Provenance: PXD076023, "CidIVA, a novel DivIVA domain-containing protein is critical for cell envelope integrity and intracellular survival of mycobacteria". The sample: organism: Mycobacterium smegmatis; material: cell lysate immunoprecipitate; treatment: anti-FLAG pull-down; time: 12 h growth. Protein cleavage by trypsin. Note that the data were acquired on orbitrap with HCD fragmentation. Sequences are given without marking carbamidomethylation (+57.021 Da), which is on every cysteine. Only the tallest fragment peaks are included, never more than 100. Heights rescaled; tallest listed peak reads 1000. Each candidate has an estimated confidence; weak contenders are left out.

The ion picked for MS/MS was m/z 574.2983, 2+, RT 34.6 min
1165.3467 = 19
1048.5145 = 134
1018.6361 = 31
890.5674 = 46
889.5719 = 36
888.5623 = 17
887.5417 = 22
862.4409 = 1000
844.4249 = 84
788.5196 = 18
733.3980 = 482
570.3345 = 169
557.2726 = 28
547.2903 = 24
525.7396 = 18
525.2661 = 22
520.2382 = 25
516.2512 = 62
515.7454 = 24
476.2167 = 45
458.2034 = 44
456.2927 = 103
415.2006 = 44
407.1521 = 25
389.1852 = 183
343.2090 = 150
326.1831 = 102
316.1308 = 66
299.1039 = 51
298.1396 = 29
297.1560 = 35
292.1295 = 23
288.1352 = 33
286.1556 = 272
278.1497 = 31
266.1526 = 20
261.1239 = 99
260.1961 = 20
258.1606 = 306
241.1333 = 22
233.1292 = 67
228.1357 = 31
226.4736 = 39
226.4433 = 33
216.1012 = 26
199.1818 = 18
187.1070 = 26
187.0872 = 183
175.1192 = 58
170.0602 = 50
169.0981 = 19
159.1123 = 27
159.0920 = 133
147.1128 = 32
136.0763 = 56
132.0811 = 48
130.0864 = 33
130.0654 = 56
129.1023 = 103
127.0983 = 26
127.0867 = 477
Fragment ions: 136.0763 (immonium Y), 159.0920 (immonium W), 169.0981 (internal-PA), 175.1192 (y1), 228.1357 (internal-NL), 258.1606 (a2), 286.1556 (b2), 288.1352 (internal-WE-CO), 316.1308 (internal-WE), 326.1831 (y3-NH3), 343.2090 (y3), 415.2006 (b3), 456.2927 (y4), 516.2512 (y8-NH3^2+), 520.2382 (internal-EYNL), 570.3345 (y5), 733.3980 (y6), 844.4249 (y7-H2O), 862.4409 (y7), 1048.5145 (y8)
Matches: {"VWEYNLPAR": 0.99}
Mods: none
Calculated monoisotopic mass: 1146.5822 Da
Intensity explained: 60%
Bond coverage: 7 of 8
Observed mass: 1146.582 Da
Order not shown by the fragments: P7-A8